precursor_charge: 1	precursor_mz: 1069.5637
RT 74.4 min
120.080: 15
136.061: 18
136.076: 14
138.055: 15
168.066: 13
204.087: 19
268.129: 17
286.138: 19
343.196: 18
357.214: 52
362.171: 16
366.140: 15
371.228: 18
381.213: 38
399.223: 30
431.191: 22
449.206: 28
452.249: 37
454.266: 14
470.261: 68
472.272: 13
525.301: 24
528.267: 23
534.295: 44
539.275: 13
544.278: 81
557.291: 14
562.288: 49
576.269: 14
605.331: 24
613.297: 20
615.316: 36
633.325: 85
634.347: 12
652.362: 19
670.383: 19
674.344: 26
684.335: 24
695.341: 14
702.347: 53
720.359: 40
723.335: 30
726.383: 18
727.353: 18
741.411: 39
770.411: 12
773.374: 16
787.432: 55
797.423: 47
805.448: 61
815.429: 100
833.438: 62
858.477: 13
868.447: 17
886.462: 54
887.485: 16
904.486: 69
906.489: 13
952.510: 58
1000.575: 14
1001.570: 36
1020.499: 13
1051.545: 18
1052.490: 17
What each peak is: y9 906.489, b3 362.171, b4 449.206, b5 562.288, b6 633.325, b7 720.359, b8 833.438, b9 904.486, b5-H2O 544.278, b6-H2O 615.316, b7-H2O 702.347, b8-H2O 815.429, b9-H2O 886.462, a5 534.295, a6 605.331, a8 805.448, precursor-H2O 1051.545, internal-PTS-H2O 268.129, internal-PTS 286.138, internal-ASLA 343.196, internal-PTSI 399.223, internal-PTSIA 470.261, internal-PTSIAS 557.291, imm(F) 120.080, imm(Y) 136.076
Ranked matches:
1. YPTSIASLAF 99%
Calculated monoisotopic mass: 1068.5492 Da | Error: +6.8 ppm | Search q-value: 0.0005 | Protein: Mitotic checkpoint protein BUB3 (BUB3, O43684) | Position in protein: 275-284 | Residues the ladder does not order: P2-T3

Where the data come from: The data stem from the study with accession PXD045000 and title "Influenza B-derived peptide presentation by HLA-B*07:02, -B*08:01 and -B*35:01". Species: Homo sapiens. Measurement was carried out with no protease digestion. Acquired on Q Exactive.